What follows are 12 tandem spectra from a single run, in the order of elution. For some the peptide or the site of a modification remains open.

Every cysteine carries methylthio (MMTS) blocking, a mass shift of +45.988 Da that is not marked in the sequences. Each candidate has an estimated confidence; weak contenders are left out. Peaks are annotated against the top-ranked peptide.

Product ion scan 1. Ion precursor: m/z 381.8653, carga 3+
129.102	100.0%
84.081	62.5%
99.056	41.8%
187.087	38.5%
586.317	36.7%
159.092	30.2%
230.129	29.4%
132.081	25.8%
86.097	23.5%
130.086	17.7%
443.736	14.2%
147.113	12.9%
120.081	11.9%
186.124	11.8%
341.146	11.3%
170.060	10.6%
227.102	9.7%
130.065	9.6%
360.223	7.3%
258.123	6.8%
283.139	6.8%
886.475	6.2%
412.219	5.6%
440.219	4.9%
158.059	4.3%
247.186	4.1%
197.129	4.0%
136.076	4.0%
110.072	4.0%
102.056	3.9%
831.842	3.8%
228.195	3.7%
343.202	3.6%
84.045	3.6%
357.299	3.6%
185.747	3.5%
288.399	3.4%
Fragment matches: no assignments
Peptide matches: no peptide assigned

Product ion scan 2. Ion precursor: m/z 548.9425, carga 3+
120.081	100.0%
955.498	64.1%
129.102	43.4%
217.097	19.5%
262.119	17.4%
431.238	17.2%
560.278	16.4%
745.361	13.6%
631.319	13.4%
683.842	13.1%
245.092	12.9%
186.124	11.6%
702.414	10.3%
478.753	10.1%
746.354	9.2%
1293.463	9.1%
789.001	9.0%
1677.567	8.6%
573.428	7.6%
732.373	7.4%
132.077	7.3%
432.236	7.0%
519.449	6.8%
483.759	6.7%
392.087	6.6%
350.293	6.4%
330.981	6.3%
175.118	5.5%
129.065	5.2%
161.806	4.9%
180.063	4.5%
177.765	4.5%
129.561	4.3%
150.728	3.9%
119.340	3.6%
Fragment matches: no assignments
Peptide matches: unknown

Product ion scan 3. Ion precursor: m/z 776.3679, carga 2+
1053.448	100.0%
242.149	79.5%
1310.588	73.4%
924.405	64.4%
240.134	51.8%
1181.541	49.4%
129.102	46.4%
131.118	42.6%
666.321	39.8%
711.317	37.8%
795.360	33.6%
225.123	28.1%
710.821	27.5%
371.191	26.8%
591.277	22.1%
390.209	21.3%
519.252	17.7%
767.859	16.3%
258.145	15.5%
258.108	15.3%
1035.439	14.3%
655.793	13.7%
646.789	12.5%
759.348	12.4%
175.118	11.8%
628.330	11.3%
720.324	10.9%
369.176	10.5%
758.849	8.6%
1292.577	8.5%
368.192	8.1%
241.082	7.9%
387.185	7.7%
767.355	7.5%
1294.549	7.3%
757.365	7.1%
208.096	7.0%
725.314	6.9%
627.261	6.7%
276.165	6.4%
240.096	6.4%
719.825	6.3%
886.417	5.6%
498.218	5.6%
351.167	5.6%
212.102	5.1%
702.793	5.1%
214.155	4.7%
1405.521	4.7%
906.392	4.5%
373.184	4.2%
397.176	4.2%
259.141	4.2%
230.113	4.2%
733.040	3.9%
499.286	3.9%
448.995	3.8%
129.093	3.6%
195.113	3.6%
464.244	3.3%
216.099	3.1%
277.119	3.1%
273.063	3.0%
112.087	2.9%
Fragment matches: no assignments
Peptide matches: not identified

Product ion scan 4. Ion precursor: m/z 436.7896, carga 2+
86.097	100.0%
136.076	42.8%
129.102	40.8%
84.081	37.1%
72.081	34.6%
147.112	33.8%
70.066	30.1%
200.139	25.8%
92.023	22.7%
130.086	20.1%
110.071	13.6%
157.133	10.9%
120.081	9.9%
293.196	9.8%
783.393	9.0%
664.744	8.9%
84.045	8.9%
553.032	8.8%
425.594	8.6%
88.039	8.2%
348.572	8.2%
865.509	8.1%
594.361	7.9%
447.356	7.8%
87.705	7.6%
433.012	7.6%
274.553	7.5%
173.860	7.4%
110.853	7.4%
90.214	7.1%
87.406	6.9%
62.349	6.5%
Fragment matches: no assignments
Peptide matches: unidentified

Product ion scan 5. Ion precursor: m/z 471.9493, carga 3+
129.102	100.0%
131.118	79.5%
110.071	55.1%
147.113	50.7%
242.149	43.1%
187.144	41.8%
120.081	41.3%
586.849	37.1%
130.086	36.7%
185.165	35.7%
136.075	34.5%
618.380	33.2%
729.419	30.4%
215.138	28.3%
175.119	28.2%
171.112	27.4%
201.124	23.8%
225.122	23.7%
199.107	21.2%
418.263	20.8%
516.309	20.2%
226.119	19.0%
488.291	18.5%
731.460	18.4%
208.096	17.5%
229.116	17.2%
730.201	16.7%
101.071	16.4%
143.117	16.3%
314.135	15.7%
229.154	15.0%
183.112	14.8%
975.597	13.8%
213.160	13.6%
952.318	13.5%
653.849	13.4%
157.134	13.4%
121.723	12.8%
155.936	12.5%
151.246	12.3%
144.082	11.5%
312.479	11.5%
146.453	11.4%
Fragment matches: 101.071 is imm Q | 129.102 is y1-18 | 130.086 is y1-17 | 147.113 is y1 | 201.124 is y4-17^2 | 225.122 is b2-17 | 242.149 is b2 | 314.135 is int. PTD | 418.263 is y4 | 586.849 is y11^2 | 618.380 is y6 | 731.460 is y7
Peptide matches: {"IQPTDKISITGLK": 0.90}

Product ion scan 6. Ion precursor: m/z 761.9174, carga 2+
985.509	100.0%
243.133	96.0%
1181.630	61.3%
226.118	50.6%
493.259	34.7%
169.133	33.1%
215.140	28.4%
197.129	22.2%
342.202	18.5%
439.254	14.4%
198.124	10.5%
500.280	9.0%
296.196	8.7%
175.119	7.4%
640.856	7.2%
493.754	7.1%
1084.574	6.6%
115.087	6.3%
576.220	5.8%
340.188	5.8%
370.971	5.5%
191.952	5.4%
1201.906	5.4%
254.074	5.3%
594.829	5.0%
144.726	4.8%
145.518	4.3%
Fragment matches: no assignments
Peptide matches: unassigned

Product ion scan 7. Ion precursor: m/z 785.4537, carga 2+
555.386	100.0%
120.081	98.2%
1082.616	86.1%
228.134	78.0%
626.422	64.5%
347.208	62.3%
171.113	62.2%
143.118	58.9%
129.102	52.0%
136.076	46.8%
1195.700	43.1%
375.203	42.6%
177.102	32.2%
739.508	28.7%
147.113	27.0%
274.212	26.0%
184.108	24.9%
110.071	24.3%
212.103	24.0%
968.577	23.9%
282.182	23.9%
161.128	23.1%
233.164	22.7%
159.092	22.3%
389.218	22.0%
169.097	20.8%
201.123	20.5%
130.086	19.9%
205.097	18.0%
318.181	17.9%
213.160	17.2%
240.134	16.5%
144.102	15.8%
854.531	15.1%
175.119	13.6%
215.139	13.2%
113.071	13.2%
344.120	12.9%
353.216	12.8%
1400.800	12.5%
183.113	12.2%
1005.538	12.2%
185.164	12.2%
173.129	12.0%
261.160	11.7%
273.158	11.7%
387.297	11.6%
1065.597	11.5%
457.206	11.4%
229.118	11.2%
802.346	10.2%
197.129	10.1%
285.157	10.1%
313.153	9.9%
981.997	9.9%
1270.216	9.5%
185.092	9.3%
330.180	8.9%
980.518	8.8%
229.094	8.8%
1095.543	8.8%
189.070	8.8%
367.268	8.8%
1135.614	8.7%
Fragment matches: no assignments
Peptide matches: unassigned

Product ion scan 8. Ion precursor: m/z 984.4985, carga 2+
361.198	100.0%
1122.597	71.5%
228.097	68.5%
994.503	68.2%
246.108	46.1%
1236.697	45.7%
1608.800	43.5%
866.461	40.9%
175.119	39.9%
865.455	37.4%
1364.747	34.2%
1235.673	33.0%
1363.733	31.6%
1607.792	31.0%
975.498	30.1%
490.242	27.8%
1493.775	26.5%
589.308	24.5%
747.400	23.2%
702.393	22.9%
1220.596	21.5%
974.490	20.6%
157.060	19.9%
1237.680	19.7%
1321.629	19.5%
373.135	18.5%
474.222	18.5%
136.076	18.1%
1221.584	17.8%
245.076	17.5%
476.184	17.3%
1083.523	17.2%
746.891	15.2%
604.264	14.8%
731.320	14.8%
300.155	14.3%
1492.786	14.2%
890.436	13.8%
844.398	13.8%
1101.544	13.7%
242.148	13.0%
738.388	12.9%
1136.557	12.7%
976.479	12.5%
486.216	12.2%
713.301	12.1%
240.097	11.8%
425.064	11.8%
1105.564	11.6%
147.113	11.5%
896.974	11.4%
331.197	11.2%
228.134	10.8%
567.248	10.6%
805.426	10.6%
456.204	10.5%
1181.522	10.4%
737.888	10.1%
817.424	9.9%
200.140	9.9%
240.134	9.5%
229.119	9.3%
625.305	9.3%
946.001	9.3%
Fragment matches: no assignments
Peptide matches: no confident match
Several fragments fit a peptide of similar m/z: SSALDEQLKEYIVEWR (2+, m/z 983.50): 175.119 is y1 | 246.108 is b3 | 361.198 is y2 | 474.222 is b5 | 490.242 is y3 | 589.308 is y4 | 702.393 is y5 | 731.320 is b7 | 865.455 is y6 | 994.503 is y7 | 1101.544 is b10 | 1122.597 is y8 | 1235.673 is y9 | 1363.733 is y10 | 1492.786 is y11

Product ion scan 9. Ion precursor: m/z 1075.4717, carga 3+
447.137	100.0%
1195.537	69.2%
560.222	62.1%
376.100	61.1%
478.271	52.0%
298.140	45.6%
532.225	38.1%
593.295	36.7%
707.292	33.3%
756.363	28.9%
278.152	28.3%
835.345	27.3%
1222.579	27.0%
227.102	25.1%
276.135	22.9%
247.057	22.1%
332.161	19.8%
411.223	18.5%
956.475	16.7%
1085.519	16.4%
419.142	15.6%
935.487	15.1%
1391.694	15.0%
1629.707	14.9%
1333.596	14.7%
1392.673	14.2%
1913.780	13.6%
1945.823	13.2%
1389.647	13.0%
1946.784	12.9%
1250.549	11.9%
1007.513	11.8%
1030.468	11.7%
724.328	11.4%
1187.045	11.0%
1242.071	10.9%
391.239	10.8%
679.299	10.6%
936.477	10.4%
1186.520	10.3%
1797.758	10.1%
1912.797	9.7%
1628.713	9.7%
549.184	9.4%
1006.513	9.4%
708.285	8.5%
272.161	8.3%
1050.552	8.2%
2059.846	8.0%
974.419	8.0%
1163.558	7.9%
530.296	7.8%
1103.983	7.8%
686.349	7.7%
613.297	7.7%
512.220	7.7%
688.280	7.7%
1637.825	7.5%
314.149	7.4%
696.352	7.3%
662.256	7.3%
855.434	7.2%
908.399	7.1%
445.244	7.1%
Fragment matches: no assignments
Peptide matches: no confident match

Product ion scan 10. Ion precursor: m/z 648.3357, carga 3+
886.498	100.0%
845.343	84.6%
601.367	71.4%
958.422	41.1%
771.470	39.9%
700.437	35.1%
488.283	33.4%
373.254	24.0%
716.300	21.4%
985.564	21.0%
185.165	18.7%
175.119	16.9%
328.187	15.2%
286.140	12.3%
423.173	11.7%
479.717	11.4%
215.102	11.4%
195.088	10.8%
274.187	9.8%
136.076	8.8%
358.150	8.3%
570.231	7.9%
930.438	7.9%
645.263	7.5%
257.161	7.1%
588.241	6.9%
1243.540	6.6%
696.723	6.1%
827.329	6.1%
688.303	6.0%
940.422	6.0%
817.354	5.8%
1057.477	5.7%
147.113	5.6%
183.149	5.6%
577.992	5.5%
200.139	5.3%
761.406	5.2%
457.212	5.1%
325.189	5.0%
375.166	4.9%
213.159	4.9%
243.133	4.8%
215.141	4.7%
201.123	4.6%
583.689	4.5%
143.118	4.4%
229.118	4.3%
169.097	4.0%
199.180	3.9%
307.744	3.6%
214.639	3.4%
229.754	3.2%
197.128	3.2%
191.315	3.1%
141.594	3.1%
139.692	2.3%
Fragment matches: no assignments
Peptide matches: no confident match

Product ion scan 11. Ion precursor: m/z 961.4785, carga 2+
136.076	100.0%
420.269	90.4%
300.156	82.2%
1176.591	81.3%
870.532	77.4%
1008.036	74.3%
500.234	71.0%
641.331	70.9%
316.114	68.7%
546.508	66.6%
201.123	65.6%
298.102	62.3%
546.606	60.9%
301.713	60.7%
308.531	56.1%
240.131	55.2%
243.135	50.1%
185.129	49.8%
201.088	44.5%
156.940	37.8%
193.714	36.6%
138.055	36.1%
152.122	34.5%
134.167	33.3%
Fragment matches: no assignments
Peptide matches: unassigned

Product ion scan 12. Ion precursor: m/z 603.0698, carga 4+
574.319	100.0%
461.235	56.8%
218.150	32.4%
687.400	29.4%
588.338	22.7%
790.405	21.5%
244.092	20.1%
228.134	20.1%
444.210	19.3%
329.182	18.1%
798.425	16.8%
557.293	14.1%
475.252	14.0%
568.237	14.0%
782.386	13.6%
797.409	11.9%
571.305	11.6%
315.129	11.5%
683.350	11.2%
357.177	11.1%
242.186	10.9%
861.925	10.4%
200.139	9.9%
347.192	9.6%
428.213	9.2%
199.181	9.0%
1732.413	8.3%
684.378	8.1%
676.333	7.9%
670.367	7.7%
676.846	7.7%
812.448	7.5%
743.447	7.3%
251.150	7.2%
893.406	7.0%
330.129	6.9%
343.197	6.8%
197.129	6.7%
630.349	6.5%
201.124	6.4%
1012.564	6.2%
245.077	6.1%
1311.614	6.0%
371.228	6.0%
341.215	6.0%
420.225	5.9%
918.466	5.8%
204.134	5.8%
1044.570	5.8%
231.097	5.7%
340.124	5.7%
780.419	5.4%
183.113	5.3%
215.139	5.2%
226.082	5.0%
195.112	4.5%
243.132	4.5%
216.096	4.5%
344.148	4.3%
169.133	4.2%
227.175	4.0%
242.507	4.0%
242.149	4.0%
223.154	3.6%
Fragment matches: no assignments
Peptide matches: unassigned

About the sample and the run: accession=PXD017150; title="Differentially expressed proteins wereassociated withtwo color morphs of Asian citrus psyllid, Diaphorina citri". The sample originates from Diaphorina citri. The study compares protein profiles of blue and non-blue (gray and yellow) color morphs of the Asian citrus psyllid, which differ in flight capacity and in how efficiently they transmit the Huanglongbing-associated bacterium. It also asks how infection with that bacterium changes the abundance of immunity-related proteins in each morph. The digestion used trypsin. Instrument of acquisition: Q Exactive.